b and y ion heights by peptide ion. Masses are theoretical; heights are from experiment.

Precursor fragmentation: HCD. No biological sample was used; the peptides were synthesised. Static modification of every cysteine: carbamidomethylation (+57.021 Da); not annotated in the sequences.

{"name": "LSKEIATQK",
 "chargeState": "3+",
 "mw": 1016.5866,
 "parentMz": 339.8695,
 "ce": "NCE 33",
 "moz": [147.113,201.123,275.171,376.219,447.256,458.261,560.340,689.383],
 "intensity": [999,214,583,928,951,523,452,951],
 "label": ["y(1)+","b(2)+","y(2)+","y(3)+","y(4)+","b(4)+","y(5)+","y(6)+"]}

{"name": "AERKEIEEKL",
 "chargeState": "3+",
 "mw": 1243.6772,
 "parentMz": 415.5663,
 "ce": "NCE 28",
 "moz": [132.102,201.087,260.197,307.666,316.187,357.188,364.208,389.239,428.730,444.755,485.283,493.251,518.282,522.806,557.299,587.327,614.326,631.366,727.410,760.409,856.452,985.495],
 "intensity": [527,111,333,611,83,111,333,222,222,28,444,389,444,222,999,389,611,222,194,55,389,527],
 "label": ["y(1)+","b(2)+","y(2)+","b(5)++","y(5)++","b(3)+","b(6)++","y(3)+","b(7)++","y(7)++","b(4)+","b(8)++","y(4)+","y(8)++","b(9)++","y(9)++","b(5)+","y(5)+","b(6)+","y(6)+","b(7)+","b(8)+"]}

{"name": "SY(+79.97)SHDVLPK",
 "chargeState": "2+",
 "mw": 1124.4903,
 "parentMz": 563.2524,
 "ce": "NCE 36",
 "moz": [147.113,244.166,331.069,335.597,354.706,357.250,385.131,398.222,418.101,456.318,519.736,555.160,571.345,670.187,708.404,769.255,795.436,882.339],
 "intensity": [250,999,160,80,30,70,40,40,30,40,30,110,70,639,40,579,70,230],
 "label": ["y(1)+","y(2)+","b(2)+","b(5)++","y(6)++","y(3)+","b(6)++","y(7)++","b(3)+","y(4)+","y(8)++","b(4)+","y(5)+","b(5)+","y(6)+","b(6)+","y(7)+","b(7)+"]}

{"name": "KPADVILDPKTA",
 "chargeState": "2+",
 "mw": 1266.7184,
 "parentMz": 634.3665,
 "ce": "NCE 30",
 "moz": [191.103,226.155,297.192,319.198,412.219,416.250,426.745,511.287,531.277,539.319,589.843,624.372,737.456,852.483,1077.630,1139.631],
 "intensity": [60,749,40,50,60,869,40,70,60,50,110,110,110,999,50,60],
 "label": ["y(2)+","b(2)+","b(3)+","y(3)+","b(4)+","y(4)+","b(8)++","b(5)+","y(5)+","b(10)++","b(11)++","b(6)+","b(7)+","b(8)+","b(10)+","y(11)+"]}

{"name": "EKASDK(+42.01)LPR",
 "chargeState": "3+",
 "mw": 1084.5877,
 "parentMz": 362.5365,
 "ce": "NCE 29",
 "moz": [136.589,175.119,193.132,258.145,272.172,278.184,329.182,385.256,416.214,555.361,670.388,701.346],
 "intensity": [70,340,10,20,999,10,30,240,10,40,10,30],
 "label": ["y(2)++","y(1)+","y(3)++","b(2)+","y(2)+","y(4)++","b(3)+","y(3)+","b(4)+","y(4)+","y(5)+","b(6)+"]}

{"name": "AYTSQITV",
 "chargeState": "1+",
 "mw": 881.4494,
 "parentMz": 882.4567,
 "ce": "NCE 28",
 "moz": [219.134,235.108,336.155,423.187,460.277,547.309,551.246,664.330,765.378],
 "intensity": [90,490,809,130,130,100,999,909,250],
 "label": ["y(2)+","b(2)+","b(3)+","b(4)+","y(4)+","y(5)+","b(5)+","b(6)+","b(7)+"]}

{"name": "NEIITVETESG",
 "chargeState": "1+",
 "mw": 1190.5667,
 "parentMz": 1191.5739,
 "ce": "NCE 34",
 "moz": [163.071,244.093,357.177,393.162,470.261,571.309,670.377],
 "intensity": [20,829,999,20,120,80,10],
 "label": ["y(2)+","b(2)+","b(3)+","y(4)+","b(4)+","b(5)+","b(6)+"]}

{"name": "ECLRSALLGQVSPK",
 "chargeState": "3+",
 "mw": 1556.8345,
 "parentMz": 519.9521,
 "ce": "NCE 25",
 "moz": [147.113,244.166,308.177,331.198,359.171,364.719,415.713,430.266,472.255,558.325,578.346,615.346,634.888,714.903,717.335,728.430,830.419,841.514],
 "intensity": [37,111,37,111,37,148,111,111,74,111,37,999,148,74,148,444,259,111],
 "label": ["y(1)+","y(2)+","y(6)++","y(3)+","b(6)++","y(7)++","b(7)++","y(4)+","b(8)++","y(5)+","y(11)++","y(6)+","y(12)++","y(13)++","b(6)+","y(7)+","b(7)+","y(8)+"]}

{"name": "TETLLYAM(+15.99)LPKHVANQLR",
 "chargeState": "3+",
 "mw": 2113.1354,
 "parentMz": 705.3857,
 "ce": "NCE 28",
 "moz": [175.119,231.098,332.145,416.262,419.238,445.229,531.812,558.313,588.354,601.342,661.872,697.390,700.410,778.922,835.464,837.469,892.006,942.530,1062.617,1175.701],
 "intensity": [50,410,240,20,30,120,100,40,40,80,80,370,50,999,729,100,260,559,190,20],
 "label": ["y(1)+","b(2)+","b(3)+","y(3)+","y(7)++","b(4)+","y(9)++","b(5)+","y(10)++","y(5)+","y(11)++","y(12)++","y(6)+","y(13)++","y(14)++","y(7)+","y(15)++","y(16)++","y(9)+","y(10)+"]}

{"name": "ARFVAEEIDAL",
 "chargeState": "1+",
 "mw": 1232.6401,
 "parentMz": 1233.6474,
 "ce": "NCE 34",
 "moz": [228.146,375.214,474.282,674.362,803.405,916.489,1031.516,1102.553],
 "intensity": [70,40,40,140,190,40,999,40],
 "label": ["b(2)+","b(3)+","b(4)+","b(6)+","b(7)+","b(8)+","b(9)+","b(10)+"]}

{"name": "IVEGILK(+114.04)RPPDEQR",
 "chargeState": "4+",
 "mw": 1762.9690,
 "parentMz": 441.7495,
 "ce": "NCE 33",
 "moz": [175.119,213.160,303.178,342.202,371.180,399.224,418.230,432.220,449.230,455.925,474.932,512.319,547.247,550.969,570.299,626.841,644.300,683.383,711.894,741.353,776.416],
 "intensity": [90,160,300,10,50,280,100,310,440,40,10,40,30,10,679,769,80,360,999,280,490],
 "label": ["y(1)+","b(2)+","y(2)+","b(3)+","y(6)++","b(4)+","y(9)+++","y(3)+","y(7)++","y(10)+++","y(11)+++","b(8)++","y(4)+","y(13)+++","y(8)++","y(9)++","y(5)+","y(10)++","y(11)++","y(6)+","y(12)++"]}

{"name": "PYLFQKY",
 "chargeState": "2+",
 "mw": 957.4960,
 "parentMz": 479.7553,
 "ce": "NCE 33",
 "moz": [182.081,261.123,293.155,310.176,374.207,389.218,438.235,521.276,585.303,649.334,698.387,777.429,861.451],
 "intensity": [200,999,80,629,549,170,150,140,270,50,340,20,250],
 "label": ["y(1)+","b(2)+","y(4)++","y(2)+","b(3)+","b(6)++","y(3)+","b(4)+","y(4)+","b(5)+","y(5)+","b(6)+","y(6)+"]}